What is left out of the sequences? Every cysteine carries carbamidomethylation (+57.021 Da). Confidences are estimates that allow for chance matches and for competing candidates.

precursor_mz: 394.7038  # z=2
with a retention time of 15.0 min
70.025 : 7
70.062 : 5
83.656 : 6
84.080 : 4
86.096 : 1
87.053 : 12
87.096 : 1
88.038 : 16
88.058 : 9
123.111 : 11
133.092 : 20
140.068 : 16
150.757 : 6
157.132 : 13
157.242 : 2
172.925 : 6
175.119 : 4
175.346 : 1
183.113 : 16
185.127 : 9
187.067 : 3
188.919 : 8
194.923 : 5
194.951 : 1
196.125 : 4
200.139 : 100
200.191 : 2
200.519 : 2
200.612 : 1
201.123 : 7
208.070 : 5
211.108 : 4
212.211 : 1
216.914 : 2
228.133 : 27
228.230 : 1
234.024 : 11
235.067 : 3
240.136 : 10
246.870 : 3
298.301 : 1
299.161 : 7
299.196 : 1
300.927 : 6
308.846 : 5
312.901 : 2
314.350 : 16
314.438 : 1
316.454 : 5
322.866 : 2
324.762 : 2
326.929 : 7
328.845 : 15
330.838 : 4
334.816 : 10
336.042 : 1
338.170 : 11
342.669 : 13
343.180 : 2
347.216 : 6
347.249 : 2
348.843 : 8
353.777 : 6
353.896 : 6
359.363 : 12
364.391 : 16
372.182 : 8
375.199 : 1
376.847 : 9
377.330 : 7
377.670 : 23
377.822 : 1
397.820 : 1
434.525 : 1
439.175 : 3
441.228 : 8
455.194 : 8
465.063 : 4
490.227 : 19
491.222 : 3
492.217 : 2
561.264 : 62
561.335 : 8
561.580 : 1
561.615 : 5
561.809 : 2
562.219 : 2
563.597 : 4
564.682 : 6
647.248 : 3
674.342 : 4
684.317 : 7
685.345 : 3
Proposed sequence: NLADEAR (0.90)
PTMs: none
Calculated monoisotopic mass: 787.3824 Da
Precursor mass error: +13.4 ppm
Matched intensity: 30%
Cleavages seen: 5 of 6
Marked peaks:
175.119	y1
375.199	y3
490.227	y4
561.264	y5
674.342	y6
228.133	b2
211.108	b2-NH3
200.139	a2
86.096	immonium L/I

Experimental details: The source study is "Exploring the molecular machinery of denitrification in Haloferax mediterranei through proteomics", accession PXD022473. The sample analysed here came from Haloferax mediterranei ATCC 33500. Sample conditions: strain: R-4 (ATCC 33500); material: membrane fraction (detergent micelles); genotype: wild type; treatment: anaerobic with 50 mM nitrate (denitrifying); time: 6 days anaerobic incubation; medium: 20% salt water with 0.5% yeast extract; extract: Triton X-100 solubilised membrane proteins; method: reversed-phase peptide LC, positive ESI QTOF, Auto MS/MS. Protein cleavage by trypsin. The fragmentation method was CID.